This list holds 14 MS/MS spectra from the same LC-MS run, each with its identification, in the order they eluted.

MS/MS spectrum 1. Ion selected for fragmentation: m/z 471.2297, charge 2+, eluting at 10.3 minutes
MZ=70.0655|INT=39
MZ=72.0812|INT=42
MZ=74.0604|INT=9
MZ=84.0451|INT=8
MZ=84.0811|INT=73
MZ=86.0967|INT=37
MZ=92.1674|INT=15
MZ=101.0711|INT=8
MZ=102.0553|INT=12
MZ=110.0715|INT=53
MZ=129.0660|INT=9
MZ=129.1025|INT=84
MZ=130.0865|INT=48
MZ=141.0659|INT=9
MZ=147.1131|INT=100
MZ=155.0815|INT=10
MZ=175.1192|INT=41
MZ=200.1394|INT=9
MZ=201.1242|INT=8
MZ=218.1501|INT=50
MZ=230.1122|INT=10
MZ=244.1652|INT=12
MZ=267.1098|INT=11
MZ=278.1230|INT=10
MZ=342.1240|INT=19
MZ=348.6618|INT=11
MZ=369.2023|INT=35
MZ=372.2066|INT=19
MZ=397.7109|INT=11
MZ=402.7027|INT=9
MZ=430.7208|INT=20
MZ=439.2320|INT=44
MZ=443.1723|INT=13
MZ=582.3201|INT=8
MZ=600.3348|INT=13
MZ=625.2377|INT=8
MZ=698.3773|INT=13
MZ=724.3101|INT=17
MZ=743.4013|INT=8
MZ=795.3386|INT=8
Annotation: 147.11: y1 +K | 218.15: y2 +A | 600.33: y6 | 369.20: y7++ +H | 397.71: y8++ +G | 342.12: b3 +M[Oxidation]GH | 625.24: b6 +EPG | 724.31: b7 +V | 795.34: b8 +A | 129.10: y1-H2O | 130.09: y1-NH3 | 200.14: y2-H2O | 201.12: y2-NH3 | 582.32: y6-H2O | 141.07: b2-CH4SO | 278.12: b3-CH4SO | 439.23: prec-CH4SO++ | 155.08: int PG | 267.11: int HE | 70.07: imm. P | 72.08: imm. V | 84.05: imm. E-H2O | 84.08: imm. K-NH3 | 102.06: imm. E | 110.07: imm. H
ID: M[Oxidation]GHEPGVAK
Probability: 0.99
Other candidates: none
Modified residues: oxidation on M1; Precursor mass error: +1.3 ppm; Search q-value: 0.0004; Protein match: Claudin-11 (Cldn11, Q60771)

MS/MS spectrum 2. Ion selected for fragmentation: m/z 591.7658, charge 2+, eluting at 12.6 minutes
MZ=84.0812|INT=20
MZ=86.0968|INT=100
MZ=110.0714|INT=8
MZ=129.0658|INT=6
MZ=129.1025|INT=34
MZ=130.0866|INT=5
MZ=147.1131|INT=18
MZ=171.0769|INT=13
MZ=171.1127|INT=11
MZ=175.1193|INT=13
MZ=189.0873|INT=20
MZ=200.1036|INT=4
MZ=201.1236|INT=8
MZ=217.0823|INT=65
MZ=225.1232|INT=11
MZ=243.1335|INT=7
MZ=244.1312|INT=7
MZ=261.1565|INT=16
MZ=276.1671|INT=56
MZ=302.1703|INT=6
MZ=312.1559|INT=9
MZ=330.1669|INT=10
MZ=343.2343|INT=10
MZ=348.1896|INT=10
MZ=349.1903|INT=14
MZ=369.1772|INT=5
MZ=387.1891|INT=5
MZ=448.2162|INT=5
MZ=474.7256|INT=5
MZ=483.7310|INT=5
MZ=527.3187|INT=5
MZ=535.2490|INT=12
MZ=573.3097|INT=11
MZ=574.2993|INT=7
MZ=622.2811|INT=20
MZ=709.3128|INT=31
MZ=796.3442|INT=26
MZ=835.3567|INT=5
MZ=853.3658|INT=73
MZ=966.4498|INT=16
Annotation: 175.12: y1 +R | 276.17: y2 +T | 448.22: y4 +GD | 535.25: y5 +S | 622.28: y6 +S | 709.31: y7 +S | 796.34: y8 +S | 853.37: y9 +G | 966.45: y10 +L | 483.73: y10++ | 217.08: b2 +TD | 330.17: b3 +L | 387.19: b4 +G | 835.36: y9-H2O | 474.73: y10-H2O++ | 312.16: b3-H2O | 369.18: b4-H2O | 189.09: a2 | 302.17: a3 | 171.11: int LG | 86.10: imm. L/I
ID: TDLGSSSSGDTR
Probability: 0.99
Other candidates: none
Modified residues: none; Precursor mass error: +0.9 ppm; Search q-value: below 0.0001; Protein match: G protein-regulated inducer of neurite outgrowth 1 (Gprin1, Q3UNH4)

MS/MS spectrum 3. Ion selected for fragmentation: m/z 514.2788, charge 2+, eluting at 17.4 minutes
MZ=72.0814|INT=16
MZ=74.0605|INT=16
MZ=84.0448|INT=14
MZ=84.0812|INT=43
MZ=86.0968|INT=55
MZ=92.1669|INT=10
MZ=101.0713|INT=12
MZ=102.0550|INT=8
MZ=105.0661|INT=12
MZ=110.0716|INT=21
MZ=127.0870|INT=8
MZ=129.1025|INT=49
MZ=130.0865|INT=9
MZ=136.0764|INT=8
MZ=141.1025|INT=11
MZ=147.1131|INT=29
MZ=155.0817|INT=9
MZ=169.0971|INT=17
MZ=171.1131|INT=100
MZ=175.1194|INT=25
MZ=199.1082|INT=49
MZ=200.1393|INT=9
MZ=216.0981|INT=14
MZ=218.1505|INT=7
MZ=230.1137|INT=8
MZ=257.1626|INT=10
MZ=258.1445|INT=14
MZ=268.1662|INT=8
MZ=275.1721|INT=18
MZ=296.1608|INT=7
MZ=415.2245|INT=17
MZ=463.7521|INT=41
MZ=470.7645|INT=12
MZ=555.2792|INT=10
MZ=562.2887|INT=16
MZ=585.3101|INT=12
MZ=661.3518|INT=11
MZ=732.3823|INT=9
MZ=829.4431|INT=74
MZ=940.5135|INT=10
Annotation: 147.11: y1 +K | 275.17: y2 +Q | 562.29: y5 +ATD | 661.35: y6 +V | 829.44: y8 +PA | 415.22: y8++ | 463.75: y9++ +P | 199.11: b2 +TP | 296.16: b3 +P | 129.10: y1-H2O | 130.09: y1-NH3 | 257.16: y2-H2O | 258.14: y2-NH3 | 74.06: a1 | 171.11: a2 | 268.17: a3 | 141.10: int PA-CO | 169.10: int PA | 555.28: int PAVATD | 72.08: imm. V | 84.04: imm. Q-NH3 | 84.08: imm. K-NH3 | 101.07: imm. Q
ID: TPPAVATDQK
Probability: 0.99
Other candidates: none
Modified residues: none; Precursor mass error: +8.2 ppm; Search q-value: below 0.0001; Protein match: Protein piccolo (Pclo, Q9QYX7)

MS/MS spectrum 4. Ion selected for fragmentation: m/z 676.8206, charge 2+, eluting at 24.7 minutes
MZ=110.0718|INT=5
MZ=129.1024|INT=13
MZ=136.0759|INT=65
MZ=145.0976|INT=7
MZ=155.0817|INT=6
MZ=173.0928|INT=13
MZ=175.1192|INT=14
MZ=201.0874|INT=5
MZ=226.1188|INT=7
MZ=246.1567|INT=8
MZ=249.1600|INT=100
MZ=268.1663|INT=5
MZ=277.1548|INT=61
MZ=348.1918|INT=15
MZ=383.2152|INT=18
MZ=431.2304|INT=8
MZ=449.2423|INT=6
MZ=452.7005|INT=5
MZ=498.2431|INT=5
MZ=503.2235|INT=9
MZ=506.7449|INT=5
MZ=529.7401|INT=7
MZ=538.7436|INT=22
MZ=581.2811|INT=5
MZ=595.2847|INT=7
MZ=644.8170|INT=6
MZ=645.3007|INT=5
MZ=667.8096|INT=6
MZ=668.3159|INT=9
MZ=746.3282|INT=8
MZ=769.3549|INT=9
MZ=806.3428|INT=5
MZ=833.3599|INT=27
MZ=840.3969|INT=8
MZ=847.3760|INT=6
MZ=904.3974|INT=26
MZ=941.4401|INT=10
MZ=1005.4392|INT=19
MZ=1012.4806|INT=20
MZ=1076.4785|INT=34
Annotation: 175.12: y1 +R | 246.16: y2 +A | 383.22: y3 +H | 498.24: y4 +D | 746.33: y6 +TM[Oxidation] | 833.36: y7 +S | 904.40: y8 +A | 452.70: y8++ | 1005.44: y9 +T | 503.22: y9++ | 1076.48: y10 +A | 538.74: y10++ | 595.28: y11++ +L | 277.15: b2 +YL | 348.19: b3 +A | 449.24: b4 +T | 581.28: y5-CH4SO | 769.35: y7-CH4SO | 840.40: y8-CH4SO | 941.44: y9-CH4SO | 1012.48: y10-CH4SO | 506.74: y10-CH4SO++ | 529.74: y10-H2O++ | 431.23: b4-H2O | 249.16: a2 | 644.82: prec-CH4SO++ | 667.81: prec-H2O++ | 145.10: int AT-CO | 155.08: int AT-H2O | 173.09: int AT | 110.07: imm. H | 136.08: imm. Y | 668.32: prec-H2O++ 13C
ID: YLATASTM[Oxidation]DHAR
Probability: 0.99
Other candidates: none
Modified residues: oxidation on M8; Precursor mass error: +5.6 ppm; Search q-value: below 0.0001; Protein match: Myelin basic protein (Mbp, P04370)

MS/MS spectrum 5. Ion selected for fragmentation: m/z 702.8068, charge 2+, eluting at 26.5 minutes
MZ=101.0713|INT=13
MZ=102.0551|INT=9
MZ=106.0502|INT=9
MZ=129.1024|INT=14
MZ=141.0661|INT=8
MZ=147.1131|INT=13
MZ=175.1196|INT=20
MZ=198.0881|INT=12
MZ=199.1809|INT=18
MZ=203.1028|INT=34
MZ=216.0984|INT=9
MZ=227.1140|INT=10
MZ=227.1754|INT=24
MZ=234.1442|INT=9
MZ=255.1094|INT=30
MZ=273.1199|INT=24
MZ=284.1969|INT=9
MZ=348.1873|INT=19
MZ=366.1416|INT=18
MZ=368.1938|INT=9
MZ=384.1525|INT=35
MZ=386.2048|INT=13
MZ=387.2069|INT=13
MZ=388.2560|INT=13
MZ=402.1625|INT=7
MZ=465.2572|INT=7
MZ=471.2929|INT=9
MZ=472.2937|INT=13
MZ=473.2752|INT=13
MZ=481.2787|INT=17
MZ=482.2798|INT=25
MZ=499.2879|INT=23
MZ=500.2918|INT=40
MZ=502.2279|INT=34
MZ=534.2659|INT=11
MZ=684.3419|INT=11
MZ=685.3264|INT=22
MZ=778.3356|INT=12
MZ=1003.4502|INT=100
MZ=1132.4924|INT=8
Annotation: 147.11: y1 +K | 234.14: y2 +S | 348.19: y4 +GG | 534.27: y5 +W | 778.34: y7 +DE | 1003.45: y9 +PQ | 502.23: y9++ | 1132.49: y10 +E | 273.12: b4 | 402.16: b5 +E | 129.10: y1-H2O | 255.11: b4-H2O | 384.15: b5-H2O | 198.09: int GGT-H2O | 216.10: int GGT | 101.07: imm. Q | 102.06: imm. E
ID: GGGTEPQDEWGGSK
Probability: 0.98
Other candidates: none
Modified residues: none; Precursor mass error: +2.6 ppm; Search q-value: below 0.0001; Protein match: Neurabin-1 (Ppp1r9a, H3BJD6)

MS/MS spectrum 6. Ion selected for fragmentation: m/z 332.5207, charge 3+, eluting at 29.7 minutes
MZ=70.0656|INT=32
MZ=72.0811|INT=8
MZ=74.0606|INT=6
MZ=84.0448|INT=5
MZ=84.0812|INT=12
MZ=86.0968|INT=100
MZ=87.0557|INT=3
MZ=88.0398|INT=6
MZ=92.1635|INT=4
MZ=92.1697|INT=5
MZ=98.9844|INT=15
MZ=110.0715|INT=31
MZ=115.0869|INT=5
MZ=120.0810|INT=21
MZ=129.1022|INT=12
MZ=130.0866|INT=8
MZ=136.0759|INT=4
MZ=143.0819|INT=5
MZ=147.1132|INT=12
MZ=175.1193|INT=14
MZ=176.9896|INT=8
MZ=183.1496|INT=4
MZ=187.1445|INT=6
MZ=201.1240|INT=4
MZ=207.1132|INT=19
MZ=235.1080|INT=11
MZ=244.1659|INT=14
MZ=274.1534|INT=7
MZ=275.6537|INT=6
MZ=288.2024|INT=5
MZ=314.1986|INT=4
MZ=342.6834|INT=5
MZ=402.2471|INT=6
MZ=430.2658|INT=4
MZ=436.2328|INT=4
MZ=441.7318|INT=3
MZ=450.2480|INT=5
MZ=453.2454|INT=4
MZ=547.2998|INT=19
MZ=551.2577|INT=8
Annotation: 175.12: y1 +R | 450.25: y4 +GFA | 547.30: y5 +P | 274.15: y5++ | 342.68: y6++ +H | 441.73: y8++ +PT | 183.15: a2 | 70.07: imm. P | 74.06: imm. T | 86.10: imm. L/I | 110.07: imm. H | 120.08: imm. F
ID: LPTHPGFAR
Probability: 0.99
Other candidates: none
Modified residues: none; Precursor mass error: +5.4 ppm; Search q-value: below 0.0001; Protein match: 480-kDa ankyrinG (Ank3, W6PPR4)

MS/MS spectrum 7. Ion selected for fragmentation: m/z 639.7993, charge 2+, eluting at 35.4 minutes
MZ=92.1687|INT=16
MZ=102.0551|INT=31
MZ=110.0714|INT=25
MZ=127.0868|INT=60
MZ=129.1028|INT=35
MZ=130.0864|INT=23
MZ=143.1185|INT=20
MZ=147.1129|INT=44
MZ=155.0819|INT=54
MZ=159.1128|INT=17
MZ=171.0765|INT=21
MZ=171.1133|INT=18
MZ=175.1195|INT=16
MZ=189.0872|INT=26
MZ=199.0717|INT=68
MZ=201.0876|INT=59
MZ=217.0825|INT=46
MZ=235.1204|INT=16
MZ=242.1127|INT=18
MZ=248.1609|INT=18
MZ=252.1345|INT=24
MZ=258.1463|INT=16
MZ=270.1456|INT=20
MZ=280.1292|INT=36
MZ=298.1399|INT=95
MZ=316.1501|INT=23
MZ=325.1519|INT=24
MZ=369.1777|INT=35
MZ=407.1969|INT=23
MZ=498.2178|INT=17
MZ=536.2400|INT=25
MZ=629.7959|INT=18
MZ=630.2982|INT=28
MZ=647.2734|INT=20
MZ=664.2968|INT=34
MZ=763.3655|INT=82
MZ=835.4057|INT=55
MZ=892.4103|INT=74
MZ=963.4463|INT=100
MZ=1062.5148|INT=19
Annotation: 147.11: y1 +K | 407.20: y3 +ME | 536.24: y4 +E | 664.30: y5 +Q | 763.37: y6 +V | 892.41: y7 +E | 963.45: y8 +A | 1062.51: y9 +V | 217.08: b2 +ES | 316.15: b3 +V | 129.10: y1-H2O | 130.09: y1-NH3 | 258.15: y2-H2O | 647.27: y5-NH3 | 199.07: b2-H2O | 298.14: b3-H2O | 369.18: b4-H2O | 498.22: b5-H2O | 102.06: a1 | 189.09: a2 | 143.12: int VA-CO | 171.11: int VA | 201.09: int AE
ID: ESVAEVQEMEK
Probability: 0.99
Other candidates: none
Modified residues: none; Precursor mass error: +2.4 ppm; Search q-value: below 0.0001; Protein match: IQ motif and SEC7 domain-containing protein 1 (Iqsec1, Q8R0S2)

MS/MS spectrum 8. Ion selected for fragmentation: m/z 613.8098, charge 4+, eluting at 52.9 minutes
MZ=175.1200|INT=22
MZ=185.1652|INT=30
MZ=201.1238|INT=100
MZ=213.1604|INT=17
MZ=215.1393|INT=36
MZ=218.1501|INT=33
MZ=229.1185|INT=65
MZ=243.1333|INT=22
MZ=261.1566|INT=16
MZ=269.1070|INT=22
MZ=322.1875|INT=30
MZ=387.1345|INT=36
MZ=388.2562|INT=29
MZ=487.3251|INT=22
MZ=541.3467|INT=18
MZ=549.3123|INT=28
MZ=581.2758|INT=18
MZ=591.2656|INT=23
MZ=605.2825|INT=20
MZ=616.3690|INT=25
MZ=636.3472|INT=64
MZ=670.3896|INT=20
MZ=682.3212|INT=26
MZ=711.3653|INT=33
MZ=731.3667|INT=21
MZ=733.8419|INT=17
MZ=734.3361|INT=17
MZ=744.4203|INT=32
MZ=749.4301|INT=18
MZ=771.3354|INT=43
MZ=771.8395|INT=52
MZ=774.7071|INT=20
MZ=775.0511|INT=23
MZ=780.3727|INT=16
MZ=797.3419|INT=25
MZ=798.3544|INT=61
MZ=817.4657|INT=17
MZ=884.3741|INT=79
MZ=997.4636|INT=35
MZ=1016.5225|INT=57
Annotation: 218.15: y2 +AK | 388.26: y4 +GL | 487.33: y5 +V | 616.37: y6 +E | 744.42: y7 +Q | 780.37: y22+++ | 243.13: b2 +LE | 733.84: b14++ | 798.35: b15++ +E | 201.12: y2-NH3 | 215.14: a2
ID: LEEGHSSAVAAHYNELQEVGLAK
Probability: 0.90
Other candidates: none
Modified residues: none; Precursor mass error: +2.9 ppm; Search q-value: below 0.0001; Protein match: mRNA cap guanine-N(7) methyltransferase (Rnmt, Q9D0L8)

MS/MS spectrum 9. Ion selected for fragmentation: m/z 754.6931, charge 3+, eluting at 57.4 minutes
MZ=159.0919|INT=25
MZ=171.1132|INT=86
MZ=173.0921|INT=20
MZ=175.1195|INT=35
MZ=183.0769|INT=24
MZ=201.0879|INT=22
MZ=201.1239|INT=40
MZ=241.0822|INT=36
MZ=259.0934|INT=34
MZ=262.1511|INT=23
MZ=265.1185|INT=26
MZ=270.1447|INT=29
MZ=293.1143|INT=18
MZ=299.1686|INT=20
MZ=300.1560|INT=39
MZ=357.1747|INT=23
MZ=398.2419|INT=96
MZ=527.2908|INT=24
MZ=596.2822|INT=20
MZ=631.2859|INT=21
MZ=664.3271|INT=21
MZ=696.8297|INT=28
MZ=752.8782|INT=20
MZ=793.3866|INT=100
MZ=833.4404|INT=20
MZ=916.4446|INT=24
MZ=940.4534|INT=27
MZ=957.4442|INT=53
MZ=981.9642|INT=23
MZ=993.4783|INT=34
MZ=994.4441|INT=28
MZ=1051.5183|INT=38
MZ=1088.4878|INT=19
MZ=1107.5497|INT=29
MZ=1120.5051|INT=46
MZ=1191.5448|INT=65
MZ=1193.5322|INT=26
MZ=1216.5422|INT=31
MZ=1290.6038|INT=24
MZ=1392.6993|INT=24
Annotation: 398.24: y4 | 957.44: y9 | 1120.51: y10 +Y | 1191.54: y11 +A | 596.28: y11++ | 1290.60: y12 +V | 752.88: y14++ +LT | 981.96: y18++ | 171.11: b2 +AV | 300.16: b3 +E
ID: AVEAEEELTVAYGYDHSPPGK
Probability: 0.90
Other candidates: none
Modified residues: none; Precursor mass error: +3.8 ppm; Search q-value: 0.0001; Protein match: Histone-lysine N-methyltransferase SETD7 (Setd7, Q8VHL1)

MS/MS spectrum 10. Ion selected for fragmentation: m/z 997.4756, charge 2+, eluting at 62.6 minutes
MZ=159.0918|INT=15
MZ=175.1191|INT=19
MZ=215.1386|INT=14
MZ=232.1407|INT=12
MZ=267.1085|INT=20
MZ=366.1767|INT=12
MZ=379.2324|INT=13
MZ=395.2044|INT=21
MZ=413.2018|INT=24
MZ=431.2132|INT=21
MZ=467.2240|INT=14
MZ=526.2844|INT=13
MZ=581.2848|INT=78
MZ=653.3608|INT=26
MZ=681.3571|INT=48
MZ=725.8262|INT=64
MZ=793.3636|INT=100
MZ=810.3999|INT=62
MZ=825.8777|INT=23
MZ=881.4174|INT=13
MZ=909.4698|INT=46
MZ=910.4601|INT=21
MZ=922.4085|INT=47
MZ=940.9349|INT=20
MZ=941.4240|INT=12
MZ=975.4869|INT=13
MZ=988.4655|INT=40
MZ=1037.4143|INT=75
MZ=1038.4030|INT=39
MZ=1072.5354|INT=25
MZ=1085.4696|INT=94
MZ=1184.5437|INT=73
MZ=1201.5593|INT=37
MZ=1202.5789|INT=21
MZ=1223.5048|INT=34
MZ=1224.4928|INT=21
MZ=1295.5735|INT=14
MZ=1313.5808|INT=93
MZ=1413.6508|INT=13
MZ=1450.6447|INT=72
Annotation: 175.12: y1 +R | 232.14: y2 +G | 395.20: y3 +Y | 581.28: y4 +W | 793.36: y6 +PD | 922.41: y7 +E | 1085.47: y8 +Y | 1184.54: y9 +V | 1313.58: y10 +E | 1450.64: y11 +H | 725.83: y11++ | 825.88: y13++ +SL | 940.93: y15++ +TE | 215.14: b2 +LT | 431.21: b4 +ES | 681.36: b6 +LH | 810.40: b7 +E | 909.47: b8 +V | 1072.54: b9 +Y | 1201.56: b10 +E | 1413.65: b12 +PD | 1295.57: y10-H2O | 413.20: b4-H2O | 526.28: b5-H2O | 653.36: a6 | 988.47: prec-H2O++ | 267.11: int HE | 366.18: int HEV | 467.22: int ESLH | 159.09: imm. W
ID: LTESLHEVYEPDWYGR
Probability: 0.99
Other candidates: none
Modified residues: none; Precursor mass error: +7.5 ppm; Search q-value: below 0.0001

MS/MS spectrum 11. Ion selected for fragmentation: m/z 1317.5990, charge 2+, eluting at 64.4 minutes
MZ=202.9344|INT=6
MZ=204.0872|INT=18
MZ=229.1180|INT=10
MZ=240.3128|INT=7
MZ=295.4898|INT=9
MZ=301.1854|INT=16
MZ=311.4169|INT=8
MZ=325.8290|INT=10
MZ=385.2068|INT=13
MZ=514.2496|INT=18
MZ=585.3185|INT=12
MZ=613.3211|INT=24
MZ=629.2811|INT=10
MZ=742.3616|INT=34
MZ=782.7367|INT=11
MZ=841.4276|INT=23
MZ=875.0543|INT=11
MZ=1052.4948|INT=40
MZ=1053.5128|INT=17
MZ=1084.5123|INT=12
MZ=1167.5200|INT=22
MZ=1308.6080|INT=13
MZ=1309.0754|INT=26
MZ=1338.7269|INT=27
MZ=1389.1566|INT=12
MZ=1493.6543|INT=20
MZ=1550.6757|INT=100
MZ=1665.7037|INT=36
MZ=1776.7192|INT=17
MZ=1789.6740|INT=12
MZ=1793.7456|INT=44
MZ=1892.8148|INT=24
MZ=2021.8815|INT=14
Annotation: 301.19: y3 +PGK | 1052.49: y9 | 1167.52: y10 +D | 1493.65: y13 +PND | 1550.68: y14 +G | 1665.70: y15 +D | 1793.75: y16 +Q | 1892.81: y17 +V | 2021.88: y18 +E | 385.21: b4 | 514.25: b5 +E | 613.32: b6 +V | 742.36: b7 +E | 841.43: b8 +V | 1084.51: b10 +QD | 1776.72: y16-NH3 | 585.32: a6 | 1308.61: prec-H2O++ | 1309.08: prec-NH3++ | 229.12: int EV
ID: ALAEEVEVQDGPNDDGEMFMRPGK
Probability: 0.90
Other candidates: none
Modified residues: none; Precursor mass error: +3.7 ppm; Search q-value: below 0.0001; Protein match: Cytochrome c1, heme protein, mitochondrial (Cyc1, Q9D0M3)

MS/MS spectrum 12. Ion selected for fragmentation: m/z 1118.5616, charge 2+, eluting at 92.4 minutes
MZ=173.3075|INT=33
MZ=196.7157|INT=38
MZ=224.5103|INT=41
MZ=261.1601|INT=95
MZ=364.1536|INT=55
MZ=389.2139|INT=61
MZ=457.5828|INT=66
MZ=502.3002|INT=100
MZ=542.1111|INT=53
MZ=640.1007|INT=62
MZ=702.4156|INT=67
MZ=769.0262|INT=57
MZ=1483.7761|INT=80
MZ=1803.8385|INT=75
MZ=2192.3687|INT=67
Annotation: 389.21: y3 +NQK | 502.30: y4 +L | 702.42: y6 +SI | 1483.78: y13 | 261.16: b2 +LF | 364.15: int FES
ID: LFESEFETSSTYISILNQK
Probability: 0.90
Other candidates: none
Modified residues: none; Precursor mass error: +6.2 ppm; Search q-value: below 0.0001; Protein match: DmX-like protein 2 (Dmxl2, Q8BPN8)

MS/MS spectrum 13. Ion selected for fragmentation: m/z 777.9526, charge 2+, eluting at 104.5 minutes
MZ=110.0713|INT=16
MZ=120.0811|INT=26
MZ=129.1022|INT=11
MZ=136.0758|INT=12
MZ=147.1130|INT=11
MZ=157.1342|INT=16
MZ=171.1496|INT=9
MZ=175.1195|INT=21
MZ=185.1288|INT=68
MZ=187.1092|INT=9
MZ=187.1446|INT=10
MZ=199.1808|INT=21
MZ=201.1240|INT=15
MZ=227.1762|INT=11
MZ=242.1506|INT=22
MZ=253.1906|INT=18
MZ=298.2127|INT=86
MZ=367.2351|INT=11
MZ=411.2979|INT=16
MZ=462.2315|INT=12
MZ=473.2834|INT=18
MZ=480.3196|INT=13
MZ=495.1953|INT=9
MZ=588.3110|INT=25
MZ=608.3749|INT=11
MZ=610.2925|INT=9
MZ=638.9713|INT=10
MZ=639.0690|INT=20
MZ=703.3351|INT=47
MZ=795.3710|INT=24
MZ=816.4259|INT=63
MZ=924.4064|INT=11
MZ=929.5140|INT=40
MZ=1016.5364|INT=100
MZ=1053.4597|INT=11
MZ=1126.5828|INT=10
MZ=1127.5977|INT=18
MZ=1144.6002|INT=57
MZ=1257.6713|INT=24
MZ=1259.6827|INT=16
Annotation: 175.12: y1 +R | 473.28: y4 +ANL | 588.31: y5 +D | 703.34: y6 +D | 816.43: y7 +L | 929.51: y8 +L | 1016.54: y9 +S | 1144.60: y10 +Q | 1257.67: y11 +L | 185.13: b2 +IA | 298.21: b3 +L | 411.30: b4 +L | 1126.58: y10-H2O | 608.37: b6-H2O | 157.13: a2 | 199.18: int LL-CO | 201.12: int SL | 227.18: int LL | 242.15: int LQ
ID: IALLQSLLDDANLR
Probability: 0.99
Other candidates: none
Modified residues: none; Precursor mass error: +8.3 ppm; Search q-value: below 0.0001; Protein match: Protein Hook homolog 3 (Hook3, Q8BUK6)

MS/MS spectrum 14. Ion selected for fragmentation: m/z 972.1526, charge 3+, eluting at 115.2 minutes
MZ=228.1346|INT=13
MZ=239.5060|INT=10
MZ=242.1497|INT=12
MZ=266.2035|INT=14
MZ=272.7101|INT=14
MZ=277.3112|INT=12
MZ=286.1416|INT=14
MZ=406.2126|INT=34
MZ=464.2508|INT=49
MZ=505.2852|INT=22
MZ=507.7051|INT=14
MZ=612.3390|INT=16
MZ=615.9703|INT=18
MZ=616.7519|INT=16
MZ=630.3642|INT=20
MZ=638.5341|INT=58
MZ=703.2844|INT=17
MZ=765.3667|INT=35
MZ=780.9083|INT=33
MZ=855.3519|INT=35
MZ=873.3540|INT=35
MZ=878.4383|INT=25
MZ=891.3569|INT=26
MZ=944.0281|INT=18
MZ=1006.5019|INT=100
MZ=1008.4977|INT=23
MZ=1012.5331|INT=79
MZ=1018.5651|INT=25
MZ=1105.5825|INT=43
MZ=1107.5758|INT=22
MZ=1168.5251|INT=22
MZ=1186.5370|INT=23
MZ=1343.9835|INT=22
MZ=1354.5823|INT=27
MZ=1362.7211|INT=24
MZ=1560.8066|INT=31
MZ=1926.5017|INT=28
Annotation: 406.21: y3 +MQK | 505.29: y4 +V | 765.37: y6 +ME | 878.44: y7 +L | 1006.50: y9 +GA | 1105.58: y10 +V | 1362.72: y13 +SGI | 1560.81: y15 +PT | 780.91: y15++ | 1012.53: y20++ | 703.28: b7 | 891.36: b9 +ST | 1186.54: b12 +PPT | 873.35: b9-H2O | 1168.53: b12-H2O | 228.13: int VGA | 242.15: int GAL | 286.14: int STP | 464.25: int PPTPA
ID: SVSDGQESTPPTPAPTSGIVGALMEVMQK
Probability: 0.90
Other candidates: none
Modified residues: none; Precursor mass error: +8.9 ppm; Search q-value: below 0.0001; Protein match: Actin nucleation-promoting factor WASL (Wasl, Q91YD9)

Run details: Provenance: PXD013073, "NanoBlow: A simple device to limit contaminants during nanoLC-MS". organism=Mus musculus. The study tests a simple gas-curtain device (NanoBlow) that keeps contaminant ions out of the mass spectrometer inlet during nanoLC-MS. A mouse brain tryptic digest was injected repeatedly at two peptide loads to follow contaminant build-up and peptide identifications over many injections. Conditions of this sample: material: brain tryptic digest; dose: 100 ng peptide injected. The peptides come from proteins digested with trypsin. Acquisition: HCD on Q Exactive.